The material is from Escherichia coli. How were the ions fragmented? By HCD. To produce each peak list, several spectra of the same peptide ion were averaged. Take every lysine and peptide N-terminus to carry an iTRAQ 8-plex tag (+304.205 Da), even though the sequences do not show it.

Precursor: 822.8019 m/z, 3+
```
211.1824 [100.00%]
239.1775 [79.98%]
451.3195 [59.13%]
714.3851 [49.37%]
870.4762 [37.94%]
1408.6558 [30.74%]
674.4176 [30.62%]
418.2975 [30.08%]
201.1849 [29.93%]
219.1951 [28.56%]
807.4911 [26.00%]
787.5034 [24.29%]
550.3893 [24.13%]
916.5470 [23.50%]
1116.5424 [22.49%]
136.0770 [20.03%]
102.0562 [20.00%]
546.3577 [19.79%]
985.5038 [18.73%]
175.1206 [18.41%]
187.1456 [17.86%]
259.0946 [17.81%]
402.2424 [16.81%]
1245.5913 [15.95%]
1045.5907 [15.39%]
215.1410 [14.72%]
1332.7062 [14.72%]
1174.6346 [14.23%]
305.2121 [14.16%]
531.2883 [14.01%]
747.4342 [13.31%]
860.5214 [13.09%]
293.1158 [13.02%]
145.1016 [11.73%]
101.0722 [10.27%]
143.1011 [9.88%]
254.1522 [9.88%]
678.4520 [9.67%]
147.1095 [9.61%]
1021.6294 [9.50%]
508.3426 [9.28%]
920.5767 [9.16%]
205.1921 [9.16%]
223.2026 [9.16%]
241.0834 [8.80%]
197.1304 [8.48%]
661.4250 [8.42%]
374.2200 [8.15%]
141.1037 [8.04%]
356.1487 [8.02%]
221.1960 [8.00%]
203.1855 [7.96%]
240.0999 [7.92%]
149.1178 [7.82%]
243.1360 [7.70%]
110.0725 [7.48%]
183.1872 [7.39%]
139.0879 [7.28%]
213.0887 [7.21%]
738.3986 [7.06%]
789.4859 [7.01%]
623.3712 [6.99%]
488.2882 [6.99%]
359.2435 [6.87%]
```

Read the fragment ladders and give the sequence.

Precursor record: m/z 822.8019 | charge 3+ | neutral mass 2465.384 Da.

y ladder from the C-terminus, baseline water + proton = 19.018:
y1 451.3195: +432.3017 = K(+304.21)
y2 550.3893: +99.0698 = V
y3 678.4520: +128.0627 = Q
y4 807.4911: +129.0391 = E
y5 920.5767: +113.0856 = L/I
y6 1021.6294: +101.0527 = T
From: last y ion; to: whole peptide (MH+); difference: 1444.76 = a stretch of undetermined residues

b ladder (N-terminus first), start = proton (1.007):
b1 418.2975: +417.2902 = L/I with the terminal +304.21
b2 546.3577: +128.0602 = Q
b3 674.4176: +128.0599 = Q
b4 787.5034: +113.0858 = L/I
b5 916.5470: +129.0436 = E
b6 1045.5907: +129.0437 = E
b7 1174.6346: +129.0439 = E
b9 1332.7062: +158.0716 = a gap consistent with A + S, or G + T

b 1332.7062 plus y 1021.6294 differs from the neutral mass plus two protons by 113.06 = L/I

Combined: LQQLEEE<gap 158.0716>LTLEQVK. These steps give only the mass of each gap. Each L may be isoleucine.

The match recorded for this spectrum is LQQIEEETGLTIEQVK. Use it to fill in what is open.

TG accounts for the 158.0716 gap (calc. 158.069).
Its calculated mass is 2465.384 Da, and the precursor gives 2465.384.

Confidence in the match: near certain, 99%
Peak annotations: 101.0722 (Q immonium) | 102.0562 (E immonium) | 305.2121 (cleaved tag) | 418.2975 (b1) | 451.3195 (y1) | 546.3577 (b2) | 550.3893 (y2) | 661.4250 (y3-NH3) | 674.4176 (b3) | 678.4520 (y3) | 787.5034 (b4) | 789.4859 (y4-H2O) | 807.4911 (y4) | 916.5470 (b5) | 920.5767 (y5) | 1021.6294 (y6) | 1045.5907 (b6) | 1174.6346 (b7) | 1332.7062 (b9)